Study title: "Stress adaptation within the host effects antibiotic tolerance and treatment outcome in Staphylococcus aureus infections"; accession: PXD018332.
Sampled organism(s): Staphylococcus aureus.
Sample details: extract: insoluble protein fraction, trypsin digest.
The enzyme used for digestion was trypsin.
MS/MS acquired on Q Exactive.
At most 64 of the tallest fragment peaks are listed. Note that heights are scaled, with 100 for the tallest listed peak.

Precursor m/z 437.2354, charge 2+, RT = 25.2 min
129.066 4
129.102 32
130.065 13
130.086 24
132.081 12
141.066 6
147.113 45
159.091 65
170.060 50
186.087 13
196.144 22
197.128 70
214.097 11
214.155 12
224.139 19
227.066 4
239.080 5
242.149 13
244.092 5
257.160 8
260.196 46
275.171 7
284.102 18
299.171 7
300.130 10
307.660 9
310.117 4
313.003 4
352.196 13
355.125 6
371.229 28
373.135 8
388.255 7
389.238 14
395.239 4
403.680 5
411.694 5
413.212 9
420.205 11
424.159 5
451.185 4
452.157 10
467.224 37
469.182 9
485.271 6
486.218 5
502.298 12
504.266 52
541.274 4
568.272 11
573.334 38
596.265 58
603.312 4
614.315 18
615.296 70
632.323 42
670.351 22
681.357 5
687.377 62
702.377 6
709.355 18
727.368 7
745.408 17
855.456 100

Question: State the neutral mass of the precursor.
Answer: The m/z less the proton mass (1.00728), all multiplied by 2, is 872.456 Da.

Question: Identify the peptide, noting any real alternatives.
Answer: QLQDELK
Confidence: high

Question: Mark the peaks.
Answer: y5-NH3 = 615.30 | b5-H2O = 596.27 | y4 = 504.27 | y2 = 260.20 | y1 = 147.11 | y5 = 632.32 | b4-H2O = 467.22 | y1-H2O = 129.10 | y3-H2O = 371.23 | y1-NH3 = 130.09 | b2-H2O = 224.14 | b6-H2O = 709.36 | y5-H2O = 614.32 | y6 = 745.41 | y3 = 389.24 | b3-H2O = 352.20 | b2 = 242.15 | a2 = 214.16 | y5-H2O²⁺ = 307.66 | int(QDE) = 373.14 | b6 = 727.37 | int(QDE-H2O) = 355.13 | int(LQDE) = 486.22 | int(QD) = 244.09